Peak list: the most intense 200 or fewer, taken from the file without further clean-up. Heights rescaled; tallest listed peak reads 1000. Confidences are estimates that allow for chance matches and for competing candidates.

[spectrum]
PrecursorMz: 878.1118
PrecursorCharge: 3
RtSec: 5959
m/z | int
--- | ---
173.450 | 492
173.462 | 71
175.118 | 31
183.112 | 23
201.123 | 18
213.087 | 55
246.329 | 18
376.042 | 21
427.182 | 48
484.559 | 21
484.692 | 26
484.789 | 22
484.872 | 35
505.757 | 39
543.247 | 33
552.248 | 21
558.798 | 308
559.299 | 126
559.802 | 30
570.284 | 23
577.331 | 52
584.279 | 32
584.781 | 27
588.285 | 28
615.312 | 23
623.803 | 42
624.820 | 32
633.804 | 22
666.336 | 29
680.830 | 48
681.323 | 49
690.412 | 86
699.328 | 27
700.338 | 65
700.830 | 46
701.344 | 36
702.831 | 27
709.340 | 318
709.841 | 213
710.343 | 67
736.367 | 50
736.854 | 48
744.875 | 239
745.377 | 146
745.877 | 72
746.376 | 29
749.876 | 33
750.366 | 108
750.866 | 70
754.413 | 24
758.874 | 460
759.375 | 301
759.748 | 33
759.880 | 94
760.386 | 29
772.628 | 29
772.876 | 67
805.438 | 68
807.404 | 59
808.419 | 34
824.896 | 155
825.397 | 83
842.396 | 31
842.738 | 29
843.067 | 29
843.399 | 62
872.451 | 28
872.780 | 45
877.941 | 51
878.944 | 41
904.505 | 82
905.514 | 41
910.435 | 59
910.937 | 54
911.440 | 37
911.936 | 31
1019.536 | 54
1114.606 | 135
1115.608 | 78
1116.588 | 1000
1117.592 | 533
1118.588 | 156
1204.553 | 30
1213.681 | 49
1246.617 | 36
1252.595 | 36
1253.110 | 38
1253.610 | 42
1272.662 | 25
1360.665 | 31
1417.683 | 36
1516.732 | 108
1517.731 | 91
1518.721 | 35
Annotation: 175.118 y1 +R, 577.331 y5, 690.412 y6 +I, 805.438 y7 +D, 904.505 y8 +V, 1019.536 y9 +D, 1116.588 y10 +P, 558.798 y10++, 1272.662 y12 +GV, 1252.595 y23++, 588.285 b10++, 1246.617 b11 +A, 623.803 b11++, 1360.665 b12 +N, 680.830 b12++, 1417.683 b13 +G, 709.340 b13++, 1516.732 b14 +V, 758.874 b14++, 807.404 b15++ +P, 700.338 b13-H2O++, 700.830 b13-NH3++, 749.876 b14-H2O++, 750.366 b14-NH3++, 872.451 p-NH3+++, 183.112 internal IS-H2O, 201.123 internal IS, 213.087 internal PD, 427.182 internal PDVD, 559.299 y10++ isotope, 559.802 y10++ 2nd isotope, 709.841 b13++ isotope, 710.343 b13++ 2nd isotope, 750.866 b14-NH3++ isotope, 759.375 b14++ isotope, 759.880 b14++ 2nd isotope, 760.386 b14++ 3rd isotope, 872.780 p-NH3+++ isotope, 905.514 y8 isotope, 1117.592 y10 isotope, 1118.588 y10 2nd isotope, 1517.731 b14 isotope, 1518.721 b14 2nd isotope
Best hit: KFEIGREDEAANGVPDVDISITTR
Match probability: 99%
Next best: none in contention
Modified residues: none
Chemical formula: C112H182N32O41
Calculated mass: 2631.3140 Da
Error: -0.2 ppm
Matched intensity: 64%
Cleavages seen: 12 of 23
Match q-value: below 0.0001
Organism: [Clostridium] asparagiforme
Order taken from the database: F2-A10, S20-T23

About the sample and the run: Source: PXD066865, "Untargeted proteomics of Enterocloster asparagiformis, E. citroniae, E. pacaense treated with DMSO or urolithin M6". Digestion of the proteins employed trypsin. Recorded on Orbitrap Fusion.